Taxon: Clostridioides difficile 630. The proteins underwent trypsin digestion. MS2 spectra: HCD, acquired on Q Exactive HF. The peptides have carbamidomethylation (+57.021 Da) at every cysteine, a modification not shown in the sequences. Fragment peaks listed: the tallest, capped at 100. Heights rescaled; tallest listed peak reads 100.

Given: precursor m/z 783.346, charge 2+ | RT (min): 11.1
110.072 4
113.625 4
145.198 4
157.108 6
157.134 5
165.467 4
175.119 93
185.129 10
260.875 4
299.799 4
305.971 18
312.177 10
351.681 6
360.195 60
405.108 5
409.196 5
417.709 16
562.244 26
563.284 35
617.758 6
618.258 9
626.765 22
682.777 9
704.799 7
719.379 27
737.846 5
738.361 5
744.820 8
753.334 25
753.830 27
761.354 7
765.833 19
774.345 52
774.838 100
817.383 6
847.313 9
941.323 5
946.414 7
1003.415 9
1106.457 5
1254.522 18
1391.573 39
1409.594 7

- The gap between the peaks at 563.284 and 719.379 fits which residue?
  A gap of 156.095 fits arginine (R), residue mass 156.101.

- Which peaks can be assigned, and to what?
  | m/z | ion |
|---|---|
| 175.119 | y(1) +R |
| 312.177 | y(2) +H |
| 563.284 | y(4) +HN |
| 719.379 | y(5) +R |
| 417.709 | y(6)^2+ +D |
| 562.244 | y(8)^2+ +CE |
| 626.765 | y(9)^2+ +E |
| 185.129 | b(2) +LA |
| 847.313 | b(7) |
| 1003.415 | b(8) +R |
| 1254.522 | b(10) +HN |
| 1391.573 | b(11) +H |
| 157.108 | y(1)-18 |
| 409.196 | y(3)-17 |
| 817.383 | y(6)-17 |
| 946.414 | y(7)-17 |
| 1106.457 | y(8)-17 |
| 617.758 | y(9)-18^2+ |
| 618.258 | y(9)-17^2+ |
| 682.777 | y(10)-17^2+ |
| 157.134 | a(2) |
| 774.345 | precursor-18^2+ |
| 774.838 | precursor-17^2+ |
| 405.108 | CED internal |
| 110.072 | H immonium |

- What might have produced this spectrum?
  LAEECEDRHNHR
Posterior probability: 99%

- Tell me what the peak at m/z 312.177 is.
  The ion at m/z 312.177 is y(2), corresponding to the last 2 residues (HR), charge 1+.

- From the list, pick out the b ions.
  b2, b7, b8, b10 and b11.

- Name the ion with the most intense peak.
  Ion precursor-17^2+ is the peak at m/z 774.838: the whole peptide after loss of ammonia.